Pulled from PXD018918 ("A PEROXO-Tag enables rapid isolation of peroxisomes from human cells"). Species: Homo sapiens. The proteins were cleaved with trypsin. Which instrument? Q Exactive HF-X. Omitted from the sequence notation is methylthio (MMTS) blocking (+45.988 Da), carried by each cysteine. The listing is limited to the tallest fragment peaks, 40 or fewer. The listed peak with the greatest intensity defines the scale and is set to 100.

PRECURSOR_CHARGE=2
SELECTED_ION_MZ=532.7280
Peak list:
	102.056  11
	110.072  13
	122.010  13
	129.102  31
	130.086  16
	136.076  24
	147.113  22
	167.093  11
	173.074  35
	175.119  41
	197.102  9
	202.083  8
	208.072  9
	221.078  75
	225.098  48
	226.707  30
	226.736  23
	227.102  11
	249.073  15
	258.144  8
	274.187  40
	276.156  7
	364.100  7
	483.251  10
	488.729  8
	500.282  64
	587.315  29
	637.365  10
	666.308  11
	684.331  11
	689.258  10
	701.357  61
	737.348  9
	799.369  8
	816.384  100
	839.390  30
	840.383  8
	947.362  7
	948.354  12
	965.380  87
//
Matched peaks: 175.119 [y1], 274.187 [y2], 500.282 [y4], 587.315 [y5], 701.357 [y6], 816.384 [y7], 965.380 [y8], 249.073 [b2], 364.100 [b3], 483.251 [y4-17], 684.331 [y6-17], 947.362 [y8-18], 948.354 [y8-17], 221.078 [a2], 202.083 [internal NS], 227.102 [internal PE], 102.056 [imm E]
Putative IDs:
#1 VCDNSPEVR	high, 99%
Modified residues: only the fixed ones
Error: -1.1 ppm
Share of listed intensity explained: 60%
Bond coverage: 7 of 8
Source protein: Importin-5 (IPO5, O00410)
Species: Homo sapiens
Observed mass: 1063.441 Da
Order not fixed by the main ion series: P6-E7